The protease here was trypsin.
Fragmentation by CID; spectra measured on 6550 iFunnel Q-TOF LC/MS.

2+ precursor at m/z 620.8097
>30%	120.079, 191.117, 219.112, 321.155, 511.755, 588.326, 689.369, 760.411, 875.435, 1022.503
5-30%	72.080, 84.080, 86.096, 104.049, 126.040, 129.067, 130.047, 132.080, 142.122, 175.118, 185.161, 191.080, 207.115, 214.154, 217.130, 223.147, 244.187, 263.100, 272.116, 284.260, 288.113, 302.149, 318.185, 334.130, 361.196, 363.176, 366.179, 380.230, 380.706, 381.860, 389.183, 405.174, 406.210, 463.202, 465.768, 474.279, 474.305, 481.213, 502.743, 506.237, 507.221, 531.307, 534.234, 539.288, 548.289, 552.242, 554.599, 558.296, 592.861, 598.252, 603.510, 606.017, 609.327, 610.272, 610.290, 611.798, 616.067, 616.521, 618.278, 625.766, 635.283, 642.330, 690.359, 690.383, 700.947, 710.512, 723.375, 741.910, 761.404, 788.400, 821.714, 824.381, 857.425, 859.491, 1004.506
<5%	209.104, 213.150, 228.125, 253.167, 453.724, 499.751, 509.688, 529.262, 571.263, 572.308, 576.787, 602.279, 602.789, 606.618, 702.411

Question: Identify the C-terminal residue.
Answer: R, that is, arginine.

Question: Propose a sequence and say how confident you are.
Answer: AFFDATGGLWR [0.99]

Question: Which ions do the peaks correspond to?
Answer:
86.096 → immonium L/I
120.079 → immonium F
175.118 → y1
191.117 → a2
219.112 → b2
263.100 → int(FD)
361.196 → y2
366.179 → b3
380.706 → y7²⁺
463.202 → b4-H2O
474.279 → y3
481.213 → b4
502.743 → y9-H2O²⁺
511.755 → y9²⁺
531.307 → y4
534.234 → b5-H2O
552.242 → b5
576.787 → y10-NH3²⁺
588.326 → y5
611.798 → precursor-H2O²⁺
635.283 → b6-H2O
689.369 → y6
760.411 → y7
857.425 → y8-H2O
875.435 → y8
1004.506 → y9-H2O
1022.503 → y9

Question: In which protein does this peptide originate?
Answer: NAD(P)H dehydrogenase (quinone) (L484_004996, W9S6S3, Morus notabilis), residues 80 to 90.

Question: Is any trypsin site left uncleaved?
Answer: No site was missed.

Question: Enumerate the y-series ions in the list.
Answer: y1, y2, y3, y4, y5, y6, y7, y8 and y9.

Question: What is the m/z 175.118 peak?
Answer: m/z 175.118 is identified as y1, representing the last residue (R), charge 1+.